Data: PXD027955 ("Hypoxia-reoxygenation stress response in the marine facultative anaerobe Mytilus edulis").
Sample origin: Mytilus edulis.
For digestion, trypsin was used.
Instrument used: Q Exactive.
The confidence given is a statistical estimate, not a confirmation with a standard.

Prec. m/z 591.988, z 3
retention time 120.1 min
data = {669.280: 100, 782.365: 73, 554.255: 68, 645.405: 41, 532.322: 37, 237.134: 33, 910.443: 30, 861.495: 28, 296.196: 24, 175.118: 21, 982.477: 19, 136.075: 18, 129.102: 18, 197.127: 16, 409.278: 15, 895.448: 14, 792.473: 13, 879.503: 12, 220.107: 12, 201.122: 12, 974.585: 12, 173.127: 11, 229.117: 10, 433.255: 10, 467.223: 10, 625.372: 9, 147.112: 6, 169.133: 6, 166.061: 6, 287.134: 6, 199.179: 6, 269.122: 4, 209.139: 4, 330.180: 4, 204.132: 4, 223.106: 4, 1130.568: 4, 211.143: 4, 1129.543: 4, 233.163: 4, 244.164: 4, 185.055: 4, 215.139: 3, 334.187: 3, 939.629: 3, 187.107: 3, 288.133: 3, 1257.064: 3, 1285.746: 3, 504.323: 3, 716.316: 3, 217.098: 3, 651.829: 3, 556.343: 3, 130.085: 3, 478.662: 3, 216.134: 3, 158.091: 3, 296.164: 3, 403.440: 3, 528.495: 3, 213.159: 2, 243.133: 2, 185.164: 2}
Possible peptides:
1) VHPVVLFSIIDSYER: 99%
Modified residues: none | Elemental formula: C83H128N20O23 | Matched intensity: 79% | Bonds covered: 12 of 14 | Organism: Mytilus edulis | Precursor neutral mass: 1772.942 Da
Ion assignments:
mz,ion
136.08,immonium Y
158.09,y1-NH3+
169.13,internal PV-CO
173.13,internal SI-CO
175.12,y1+
185.16,internal VL-CO
197.13,internal PV
201.12,internal SI
209.14,a2+
213.16,internal VL
229.12,internal ID
237.13,b2+
287.13,y2-NH3+
296.20,internal PVV
334.19,b3+
409.28,internal PVVL
433.26,b4+
467.22,y3+
504.32,a5+
532.32,b5+
554.26,y4+
556.34,internal PVVLF
645.41,b6+
669.28,y5+
782.37,y6+
792.47,b7+
861.50,b8-H2O+
879.50,b8+
895.45,y7+
974.59,b9-H2O+
982.48,y8+
1129.54,y9+